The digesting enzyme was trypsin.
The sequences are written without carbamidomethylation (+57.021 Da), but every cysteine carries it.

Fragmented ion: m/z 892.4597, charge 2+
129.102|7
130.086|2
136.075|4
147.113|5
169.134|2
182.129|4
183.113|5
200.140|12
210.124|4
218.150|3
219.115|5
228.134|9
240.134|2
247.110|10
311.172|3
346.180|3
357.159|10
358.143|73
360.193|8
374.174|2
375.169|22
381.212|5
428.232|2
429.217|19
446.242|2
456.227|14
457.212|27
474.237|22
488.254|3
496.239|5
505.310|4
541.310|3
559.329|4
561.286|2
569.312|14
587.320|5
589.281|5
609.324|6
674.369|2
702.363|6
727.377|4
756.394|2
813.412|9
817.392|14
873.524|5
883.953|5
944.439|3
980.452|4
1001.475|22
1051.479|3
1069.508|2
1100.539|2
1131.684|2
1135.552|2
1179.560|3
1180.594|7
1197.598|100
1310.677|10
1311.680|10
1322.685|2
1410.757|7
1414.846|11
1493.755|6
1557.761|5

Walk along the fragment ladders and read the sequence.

Precursor m/z 892.4597, charge 2+, neutral mass 1782.905 Da.

y series, reading in from the C-terminus, initial value water plus a proton (19.018):
y1 147.113: +128.095 = K
y2 218.150: +71.037 = A
y3 381.212: +163.062 = Y
y4 496.239: +115.027 = D
y5 609.324: +113.085 = L/I
y6 756.394: +147.070 = F
y7 813.412: +57.018 = G
y9 1001.475: +188.063 = tentatively G + M, or S + T, order unknown
y10 1100.539: +99.064 = V
y11 1197.598: +97.059 = P
y12 1310.677: +113.079 = L/I
From the final y ion to the full peptide (MH+): 473.24 = a gap that this step does not resolve

b ions: N-terminus first, starting mass one proton (1.007):
b2 228.134: +227.127 = tentatively A + R, or L/I + N, or Q + V, order unknown
b3 375.169: +147.035 = M(+15.99)
b4 474.237: +99.068 = V
b5 587.320: +113.083 = L/I

These steps get as far as (227.127 Da)M(ox)VLPV(188.063 Da)GFLDYAK, leaving the gaps open. Read L as L or I.

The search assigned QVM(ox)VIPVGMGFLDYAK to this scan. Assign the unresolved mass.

227.127 Da is QV, whose residues add up to 227.127.
188.063 Da is GM, whose residues add up to 188.062.
Calculated mass 1782.905 Da; observed 1782.905 Da.

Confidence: 0.99
Peak annotations: 147.113 -> y1+; 218.150 -> y2+; 381.212 -> y3+; 496.239 -> y4+; 609.324 -> y5+; 756.394 -> y6+; 813.412 -> y7+; 1001.475 -> y9+; 1100.539 -> y10+; 1197.598 -> y11+; 1310.677 -> y12+; 228.134 -> b2+; 375.169 -> b3+; 474.237 -> b4+; 587.320 -> b5+; 129.102 -> y1-H2O+; 130.086 -> y1-NH3+; 210.124 -> b2-H2O+; 311.172 -> b3-CH4SO+; 357.159 -> b3-H2O+; 358.143 -> b3-NH3+; 456.227 -> b4-H2O+; 457.212 -> b4-NH3+; 569.312 -> b5-H2O+; 200.140 -> a2+; 446.242 -> a4+; 559.329 -> a5+; 883.953 -> precursor-NH3++; 219.115 -> internal VM(ox)-CO; 247.110 -> internal VM(ox); 346.180 -> internal VM(ox)V; 360.193 -> internal M(ox)VI; 589.281 -> internal PVGMGF; 136.075 -> imm Y; 1311.680 -> y12+ isotope